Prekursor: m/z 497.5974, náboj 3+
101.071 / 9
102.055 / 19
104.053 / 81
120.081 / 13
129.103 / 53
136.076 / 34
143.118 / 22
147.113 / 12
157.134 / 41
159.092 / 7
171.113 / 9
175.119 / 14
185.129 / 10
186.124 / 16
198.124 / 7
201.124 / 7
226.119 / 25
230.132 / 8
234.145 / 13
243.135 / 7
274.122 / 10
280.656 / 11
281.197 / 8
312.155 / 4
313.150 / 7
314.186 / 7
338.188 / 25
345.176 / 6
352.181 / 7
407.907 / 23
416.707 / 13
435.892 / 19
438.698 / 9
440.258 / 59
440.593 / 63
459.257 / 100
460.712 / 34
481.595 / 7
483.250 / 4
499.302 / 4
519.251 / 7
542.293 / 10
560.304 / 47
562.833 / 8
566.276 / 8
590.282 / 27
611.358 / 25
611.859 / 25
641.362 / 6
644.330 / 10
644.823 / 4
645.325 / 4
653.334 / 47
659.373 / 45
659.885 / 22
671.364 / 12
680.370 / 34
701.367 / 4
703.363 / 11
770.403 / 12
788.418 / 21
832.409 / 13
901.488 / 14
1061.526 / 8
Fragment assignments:
* 147.11 = y1+ +K
* 234.15 = y2+ +S
* 459.26 = y4+ +PQ
* 230.13 = y4++
* 560.30 = y5+ +T
* 280.66 = y5++
* 659.37 = y6+ +V
* 788.42 = y7+ +E
* 1061.53 = y9+ +C(cam)I
* 680.37 = y12++ +GKL
* 590.28 = b5+
* 703.36 = b6+ +I
* 352.18 = b6++
* 832.41 = b7+ +E
* 416.71 = b7++
* 129.10 = y1-H2O+
* 345.18 = y3-NH3+
* 542.29 = y5-H2O+
* 641.36 = y6-H2O+
* 770.40 = y7-H2O+
* 671.36 = y12-H2O++
* 186.12 = int GK
* 198.12 = int PQ-CO
* 201.12 = int VT
* 226.12 = int PQ
* 243.14 = int IE
* 274.12 = int LC(cam)
* 313.15 = int PQS
* 101.07 = imm Q
* 102.06 = imm E
* 104.05 = imm M
Peptide call: MGKLC(cam)IEVTPQSK - 0.99
Formula: C63H111N17O20S2
Theoretical neutral mass: 1489.7633 Da
Protein match: ATP-binding cassette sub-family E member 1 (ABCE1, P61221)
Residues: 34-46
Order taken from the database: G2-L4, P10-Q11

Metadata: Sample source (organism): Homo sapiens. Sample details: strain: K562; material: cytoplasmic fraction; extract: total protein; method: nanoLC-MS/MS Q Exactive Plus, data-dependent. Proteins were cut into peptides with trypsin. The fragments were produced by HCD.